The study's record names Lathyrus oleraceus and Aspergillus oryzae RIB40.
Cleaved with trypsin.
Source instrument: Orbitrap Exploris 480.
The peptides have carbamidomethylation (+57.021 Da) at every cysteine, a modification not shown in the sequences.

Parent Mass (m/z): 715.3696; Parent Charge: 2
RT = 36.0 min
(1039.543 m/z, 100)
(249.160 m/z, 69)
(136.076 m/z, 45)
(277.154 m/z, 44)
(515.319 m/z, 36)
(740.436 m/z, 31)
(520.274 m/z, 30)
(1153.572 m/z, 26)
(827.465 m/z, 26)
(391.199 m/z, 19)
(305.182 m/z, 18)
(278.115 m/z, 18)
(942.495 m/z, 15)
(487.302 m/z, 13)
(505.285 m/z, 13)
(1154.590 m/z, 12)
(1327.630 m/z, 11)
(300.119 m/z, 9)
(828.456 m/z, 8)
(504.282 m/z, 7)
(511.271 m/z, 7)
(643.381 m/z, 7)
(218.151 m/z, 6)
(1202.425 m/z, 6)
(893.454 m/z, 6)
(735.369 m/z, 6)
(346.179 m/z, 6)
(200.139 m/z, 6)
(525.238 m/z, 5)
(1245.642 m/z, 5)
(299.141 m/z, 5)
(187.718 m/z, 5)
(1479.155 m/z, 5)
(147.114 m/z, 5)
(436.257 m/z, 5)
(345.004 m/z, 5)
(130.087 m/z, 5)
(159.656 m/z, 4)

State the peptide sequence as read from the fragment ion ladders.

The precursor appears at m/z 715.3696 with charge 2+; its neutral mass is 1428.725 Da.

The y ions, taken from the C-terminus, build up from water plus a proton (19.018):
y1 147.114: +128.096 = K
y2 218.151: +71.037 = A
y3 305.182: +87.031 = S
y5 515.319: +210.137 = a gap consistent with L/I + P
y6 643.381: +128.062 = Q
y7 740.436: +97.055 = P
y8 827.465: +87.029 = S
y9 942.495: +115.030 = D
y10 1039.543: +97.048 = P
y11 1153.572: +114.029 = N
Delta (MH+ - last y): 276.16 = a gap consistent with L/I + Y

Here is the b series, read from the N-terminus and starting from a proton (1.007):
b2 277.154: +276.147 = a gap consistent with L/I + Y
b3 391.199: +114.045 = N

These singly charged ions give only part of the sequence: [gap 276.147]NPDSPQ[gap 210.137]SAK.

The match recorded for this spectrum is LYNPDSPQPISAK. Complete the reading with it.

276.147: LY, 276.147 by calculation
210.137: PI, 210.137 by calculation
Whole peptide: calculated 1428.725 Da, measured 1428.725.

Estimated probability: 0.99
Annotated peaks: 130.09: y1-NH3+, 136.08: imm. Y, 147.11: y1+, 200.14: y2-H2O+, 218.15: y2+, 249.16: a2+, 277.15: b2+, 278.12: YN internal, 300.12: PDS internal, 305.18: y3+, 391.20: b3+, 436.26: PQPI internal, 511.27: y10-H2O++, 515.32: y5+, 520.27: y10++, 643.38: y6+, 740.44: y7+, 827.47: y8+, 942.50: y9+, 1039.54: y10+, 1153.57: y11+